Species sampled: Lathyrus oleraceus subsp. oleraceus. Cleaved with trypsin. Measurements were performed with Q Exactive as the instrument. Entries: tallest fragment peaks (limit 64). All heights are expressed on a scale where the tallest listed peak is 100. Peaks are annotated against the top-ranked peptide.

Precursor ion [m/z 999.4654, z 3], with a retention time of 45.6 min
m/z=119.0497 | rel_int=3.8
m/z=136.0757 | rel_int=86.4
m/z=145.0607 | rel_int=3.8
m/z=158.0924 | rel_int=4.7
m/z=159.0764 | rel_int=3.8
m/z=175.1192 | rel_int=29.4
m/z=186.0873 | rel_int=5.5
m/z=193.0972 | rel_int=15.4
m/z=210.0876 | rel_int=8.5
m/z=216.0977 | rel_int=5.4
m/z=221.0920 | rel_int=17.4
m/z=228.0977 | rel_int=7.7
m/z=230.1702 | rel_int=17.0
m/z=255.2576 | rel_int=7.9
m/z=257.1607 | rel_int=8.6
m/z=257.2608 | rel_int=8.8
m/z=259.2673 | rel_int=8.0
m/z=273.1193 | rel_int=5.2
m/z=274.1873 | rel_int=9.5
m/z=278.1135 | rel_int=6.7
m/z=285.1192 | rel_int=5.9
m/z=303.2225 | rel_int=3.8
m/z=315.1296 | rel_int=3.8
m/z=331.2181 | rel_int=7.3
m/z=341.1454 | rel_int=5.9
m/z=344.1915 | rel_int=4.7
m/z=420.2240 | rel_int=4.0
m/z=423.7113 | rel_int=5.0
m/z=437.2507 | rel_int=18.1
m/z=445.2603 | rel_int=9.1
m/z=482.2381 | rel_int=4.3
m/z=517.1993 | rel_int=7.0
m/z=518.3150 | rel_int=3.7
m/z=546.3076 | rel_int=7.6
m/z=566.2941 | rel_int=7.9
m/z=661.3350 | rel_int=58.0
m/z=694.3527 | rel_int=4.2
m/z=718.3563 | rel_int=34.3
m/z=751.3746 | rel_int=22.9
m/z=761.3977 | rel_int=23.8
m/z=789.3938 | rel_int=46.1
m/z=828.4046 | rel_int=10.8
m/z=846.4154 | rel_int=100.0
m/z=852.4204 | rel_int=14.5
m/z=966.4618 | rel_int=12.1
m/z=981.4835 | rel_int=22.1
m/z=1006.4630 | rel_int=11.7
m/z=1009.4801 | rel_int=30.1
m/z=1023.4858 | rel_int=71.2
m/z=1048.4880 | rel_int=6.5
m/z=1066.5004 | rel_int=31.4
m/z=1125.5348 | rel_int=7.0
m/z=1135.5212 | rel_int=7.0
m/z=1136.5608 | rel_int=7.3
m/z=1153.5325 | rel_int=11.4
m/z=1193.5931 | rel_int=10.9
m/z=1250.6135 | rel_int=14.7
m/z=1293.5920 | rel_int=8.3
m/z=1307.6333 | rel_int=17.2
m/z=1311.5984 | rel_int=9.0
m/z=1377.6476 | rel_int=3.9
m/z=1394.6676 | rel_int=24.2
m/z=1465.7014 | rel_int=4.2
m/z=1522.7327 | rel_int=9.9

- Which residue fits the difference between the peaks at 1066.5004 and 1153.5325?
  Gap: 87.0321 | Match: serine (S) | Residue mass: 87.0320

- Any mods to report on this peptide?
  The answer is yes: a TMT 6/10/11-plex tag on the N-terminus.

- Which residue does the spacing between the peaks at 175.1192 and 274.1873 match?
  A residue mass of 99.0684, that of valine (V), matches the observed gap of 99.0681.

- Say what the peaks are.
  y_1	175.1192
y_2	274.1873
y_3	437.2507
y_4	566.2941
y_5	694.3527
y_6	751.3746
y_7	852.4204
y_8	966.4618
y_9	1023.4858
y_10	1136.5608
y_11	1193.5931
y_12	1250.6135
y_13	1307.6333
y_14	1394.6676
y_15	1465.7014
y_16	1522.7327
b_1	331.2181
b_2	445.2603
b_3	546.3076
b_4	661.3350
b_5	718.3563
b_6	789.3938
b_7	846.4154
b_8	1009.4801
b_9	1066.5004
b_10	1153.5325
b_12	1311.5984
y_1-NH3	158.0924
y_2-NH3	257.1607
y_3-NH3	420.2240
y_9-NH3	1006.4630
y_14-NH3	1377.6476
b_7-H2O	828.4046
b_9-H2O	1048.4880
b_10-H2O	1135.5212
b_12-H2O	1293.5920
a_1	303.2225
a_3	518.3150
a_6	761.3977
a_8	981.4835
a_10	1125.5348
int GS	145.0607
int TG	159.0764
int GQ	186.0873
int GY-CO	193.0972
int NT	216.0977
int GY	221.0920
int GNT	273.1193
int GYG	278.1135
int GQE	315.1296
Y immonium	136.0757
intact tag	230.1702

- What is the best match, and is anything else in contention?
  [TMT6plex]-TNTDGAGYGSTGYGASGGGIGNTGQEYVR
Probability correct: 99%

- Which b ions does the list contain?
  b1, b2, b3, b4, b5, b6, b7, b8, b9, b10 and b12.

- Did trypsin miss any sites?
  No site was missed.